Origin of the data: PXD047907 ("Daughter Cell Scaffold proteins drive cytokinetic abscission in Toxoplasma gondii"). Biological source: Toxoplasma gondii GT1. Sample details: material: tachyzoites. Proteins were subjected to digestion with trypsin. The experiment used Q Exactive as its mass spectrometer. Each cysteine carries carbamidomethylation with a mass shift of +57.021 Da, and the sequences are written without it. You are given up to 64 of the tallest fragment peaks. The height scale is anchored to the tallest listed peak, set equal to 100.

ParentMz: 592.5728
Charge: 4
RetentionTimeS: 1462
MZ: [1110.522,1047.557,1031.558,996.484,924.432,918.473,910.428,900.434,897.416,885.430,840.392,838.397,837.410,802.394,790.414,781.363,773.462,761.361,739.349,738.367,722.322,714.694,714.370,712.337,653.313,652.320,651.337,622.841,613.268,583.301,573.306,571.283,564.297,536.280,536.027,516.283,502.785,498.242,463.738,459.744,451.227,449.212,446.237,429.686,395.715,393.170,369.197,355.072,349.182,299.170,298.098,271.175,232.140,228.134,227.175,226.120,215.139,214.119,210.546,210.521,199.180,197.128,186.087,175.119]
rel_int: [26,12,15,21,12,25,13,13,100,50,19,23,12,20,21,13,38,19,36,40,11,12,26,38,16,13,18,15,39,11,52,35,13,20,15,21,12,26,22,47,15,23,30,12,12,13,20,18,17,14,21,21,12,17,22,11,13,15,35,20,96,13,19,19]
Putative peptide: LIPAKEHGAVQINVGQVDEHGR
Reliability: firm, 99%
Alternative assignments: none in contention
Precursor mass error: +7.0 ppm | Explained intensity: 39% | Source protein: 40S ribosomal protein S21 (TGGT1_259240, S7WEL7) | Position in protein: 23-44 | Neutral mass: 2366.262 Da
Fragment matches: {"175.119": "y1", "199.180": "a2", "227.175": "b2", "228.134": "internal-GAV", "232.140": "y2", "299.170": "internal-AVQ", "369.197": "y3", "449.212": "y8++", "451.227": "y12+++", "498.242": "y4", "536.027": "y20++++", "536.280": "y20++++ isotope", "564.297": "y21++++", "613.268": "y5", "712.337": "y6", "714.370": "y20+++", "840.392": "y7", "897.416": "y8", "996.484": "y9", "1110.522": "y10"}